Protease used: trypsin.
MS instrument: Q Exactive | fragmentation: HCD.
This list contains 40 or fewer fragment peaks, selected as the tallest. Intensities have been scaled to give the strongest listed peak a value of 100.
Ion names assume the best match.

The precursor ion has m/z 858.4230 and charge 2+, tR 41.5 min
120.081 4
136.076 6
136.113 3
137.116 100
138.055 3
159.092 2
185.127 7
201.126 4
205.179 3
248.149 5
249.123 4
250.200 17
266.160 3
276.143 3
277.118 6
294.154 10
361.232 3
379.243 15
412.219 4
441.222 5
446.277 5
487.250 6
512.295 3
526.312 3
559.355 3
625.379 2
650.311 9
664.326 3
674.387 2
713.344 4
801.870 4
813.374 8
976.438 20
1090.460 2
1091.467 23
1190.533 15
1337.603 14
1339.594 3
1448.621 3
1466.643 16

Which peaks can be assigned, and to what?
y8 1091.467, y7 976.438, b2 250.200, y11 1466.643, b3 379.243, y9 1190.533, y10 1337.603, y5 650.311, y6 813.374, y1 185.127, y4 487.250, internal EF 277.118, imm Y 136.076, internal K[+8.0142]E-18 248.149, imm F 120.081, internal EF-28 249.123, b3-18 361.232, internal K[+8.0142]EFV 512.295, b4 526.312, y11-18 1448.621, internal K[+8.0142]E 266.160, b5 625.379

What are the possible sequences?
LK[+8.0142]EFVDYYYSTNR[+10.0083]
Confidence in the match: high

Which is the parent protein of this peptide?
Lysine-specific demethylase PHF2 (PHF2, O75151), residues 174 to 186.

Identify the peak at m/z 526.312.
Assignment for m/z 526.312: b4, i.e. the first 4 residues (LKEF), charge 1+.

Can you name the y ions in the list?
y1, y4, y5, y6, y7, y8, y9, y10 and y11.